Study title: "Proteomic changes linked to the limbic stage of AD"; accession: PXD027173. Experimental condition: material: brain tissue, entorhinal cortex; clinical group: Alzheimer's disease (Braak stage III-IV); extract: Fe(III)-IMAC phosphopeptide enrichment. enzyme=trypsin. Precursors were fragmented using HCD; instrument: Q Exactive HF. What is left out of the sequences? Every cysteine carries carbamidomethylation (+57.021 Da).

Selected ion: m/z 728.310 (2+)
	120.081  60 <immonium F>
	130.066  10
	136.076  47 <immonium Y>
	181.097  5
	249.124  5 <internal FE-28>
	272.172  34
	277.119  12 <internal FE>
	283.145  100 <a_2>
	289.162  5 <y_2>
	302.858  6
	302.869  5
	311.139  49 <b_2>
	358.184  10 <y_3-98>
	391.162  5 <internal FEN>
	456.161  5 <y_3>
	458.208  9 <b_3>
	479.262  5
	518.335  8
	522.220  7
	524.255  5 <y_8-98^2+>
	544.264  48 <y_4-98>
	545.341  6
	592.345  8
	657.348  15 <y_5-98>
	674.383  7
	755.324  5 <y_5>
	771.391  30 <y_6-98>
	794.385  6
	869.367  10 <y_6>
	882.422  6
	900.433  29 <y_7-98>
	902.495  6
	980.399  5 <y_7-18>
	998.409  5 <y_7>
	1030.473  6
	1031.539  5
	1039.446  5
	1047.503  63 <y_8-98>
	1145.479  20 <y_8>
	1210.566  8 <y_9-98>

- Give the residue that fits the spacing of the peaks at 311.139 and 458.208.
  Gap 147.069: phenylalanine (F), residue mass 147.068.

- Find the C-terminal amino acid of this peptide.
  Asparagine [N].

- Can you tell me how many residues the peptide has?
  Residues: 10.

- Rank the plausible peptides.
  1. FYFENLWS[+79.9663]RN	0.99

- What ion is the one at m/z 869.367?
  m/z 869.367 is assigned as y_6, that is, the last 6 residues (NLWSRN), charge 1+.

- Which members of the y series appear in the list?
  y2, y3, y5, y6, y7 and y8.

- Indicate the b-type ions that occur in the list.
  b2 and b3.

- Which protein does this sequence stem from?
  Calcium/calmodulin-dependent protein kinase type II subunit alpha (CAMK2A, Q9UQM7), residues 397 to 406.